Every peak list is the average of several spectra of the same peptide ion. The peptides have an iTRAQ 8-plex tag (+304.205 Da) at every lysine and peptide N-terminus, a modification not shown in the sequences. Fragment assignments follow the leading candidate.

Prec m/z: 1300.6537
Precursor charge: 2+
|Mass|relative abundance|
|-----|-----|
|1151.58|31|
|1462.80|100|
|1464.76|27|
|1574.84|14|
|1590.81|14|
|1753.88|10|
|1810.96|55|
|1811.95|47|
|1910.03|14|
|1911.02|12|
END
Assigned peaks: 1151.58 y10, 1462.80 y13, 1590.81 y14, 1753.88 y15, 1810.96 y16, 1811.95 y16+i, 1910.03 y17, 1911.02 y17+i
Ranking:
  MPSAVGYQPTLSTEMGTLQER, probable, 90%
Monoisotopic mass: 2599.2929 Da; Share of listed intensity explained: 88%; Cleavages seen: 6 of 20; Taxon: Arabidopsis thaliana

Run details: Source organism: Arabidopsis thaliana. Fragmentation type: CID. Fragments were measured at unit resolution, so match them within 0.5 m/z.